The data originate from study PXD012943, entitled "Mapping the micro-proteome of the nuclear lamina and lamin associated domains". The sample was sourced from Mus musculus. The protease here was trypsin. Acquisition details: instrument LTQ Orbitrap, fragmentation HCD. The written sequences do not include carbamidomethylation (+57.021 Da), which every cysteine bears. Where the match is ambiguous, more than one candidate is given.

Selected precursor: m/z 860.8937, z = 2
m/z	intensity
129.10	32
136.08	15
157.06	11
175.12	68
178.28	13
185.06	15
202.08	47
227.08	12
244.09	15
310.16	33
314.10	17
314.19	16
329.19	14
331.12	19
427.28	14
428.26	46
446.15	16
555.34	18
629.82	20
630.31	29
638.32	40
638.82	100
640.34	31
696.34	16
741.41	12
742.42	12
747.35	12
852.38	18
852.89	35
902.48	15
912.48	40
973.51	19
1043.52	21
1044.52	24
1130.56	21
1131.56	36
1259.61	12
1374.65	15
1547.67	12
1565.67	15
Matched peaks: y1 +R 175.12, y10^2 638.32, b2 +SN 202.08, b3 +E 331.12, b4 +D 446.15, y2-NH3 314.19, y3-NH3 427.28, y4-NH3 555.34, y5-NH3 741.41, y7-NH3 912.48, y8-NH3 1043.52, y9-NH3 1130.56, b2-NH3 185.06, b3-NH3 314.10, precursor-NH3^2 852.38, NE internal 244.09, precursor-NH3^2 isotope 852.89, y8-NH3 isotope 1044.52
Potential peptides:
  SNEDQSMGNWQIRR (0.90)
Formula: C69H109N25O25S
Precursor mass error: -1.1 ppm
Intensity explained: 47%
Bond coverage: 4 of 13
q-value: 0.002
Protein: Prelamin-A/C (Lmna, P48678)
Residues the ladder does not order: S1-N2, Q5-R13